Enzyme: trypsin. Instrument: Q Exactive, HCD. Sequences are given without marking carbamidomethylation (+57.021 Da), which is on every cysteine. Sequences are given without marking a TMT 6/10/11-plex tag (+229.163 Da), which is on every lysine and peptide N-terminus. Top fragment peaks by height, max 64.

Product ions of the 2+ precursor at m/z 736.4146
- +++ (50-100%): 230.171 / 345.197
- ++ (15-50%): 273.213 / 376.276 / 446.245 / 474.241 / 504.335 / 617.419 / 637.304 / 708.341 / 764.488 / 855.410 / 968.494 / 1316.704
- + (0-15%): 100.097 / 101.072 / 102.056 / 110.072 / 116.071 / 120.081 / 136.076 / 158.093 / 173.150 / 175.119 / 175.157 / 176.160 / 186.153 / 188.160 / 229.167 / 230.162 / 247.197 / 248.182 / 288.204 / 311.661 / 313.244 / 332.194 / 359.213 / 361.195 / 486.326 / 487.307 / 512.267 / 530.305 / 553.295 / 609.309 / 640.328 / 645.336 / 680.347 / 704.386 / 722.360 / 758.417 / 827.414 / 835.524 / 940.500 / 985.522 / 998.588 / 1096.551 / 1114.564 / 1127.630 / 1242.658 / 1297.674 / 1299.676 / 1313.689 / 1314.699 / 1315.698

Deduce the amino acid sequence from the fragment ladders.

The precursor ion at m/z 736.4146 carries charge 2+, so its neutral mass is 1470.815 Da.

y series, reading in from the C-terminus, initial value water plus a proton (19.018):
y1 376.276: +357.258 = K(+229.16)
y2 504.335: +128.059 = Q
y3 617.419: +113.084 = L/I
y4 764.488: +147.069 = F
y5 835.524: +71.036 = A
y6 998.588: +163.064 = Y
y7 1127.630: +129.042 = E
MH+ exceeds the last y ion by 344.19, corresponding to D with the terminal +229.16

Reading from the N-terminal end, the b series starts at a proton (1.007):
b1 345.197: +344.190 = D with the terminal +229.16
b2 474.241: +129.044 = E
b3 637.304: +163.063 = Y
b4 708.341: +71.037 = A
b5 855.410: +147.069 = F
b6 968.494: +113.084 = L/I
b7 1096.551: +128.057 = Q
Mass difference, last b ion to MH+ minus H2O: 357.26 = K(+229.16)

The peptide DEYAFLQK is the match, with a theoretical mass of 1470.812 Da. The ladders do not distinguish L from I.

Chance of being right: 99%
Fragment annotation: 101.072 imm. Q, 102.056 imm. E, 120.081 imm. F, 136.076 imm. Y, 230.171 cleaved tag, 345.197 b1, 376.276 y1, 446.245 a2, 474.241 b2, 486.326 y2-H2O, 487.307 y2-NH3, 504.335 y2, 609.309 a3, 617.419 y3, 637.304 b3, 680.347 a4, 708.341 b4, 764.488 y4, 827.414 a5, 835.524 y5, 855.410 b5, 940.500 a6, 968.494 b6, 998.588 y6, 1096.551 b7, 1127.630 y7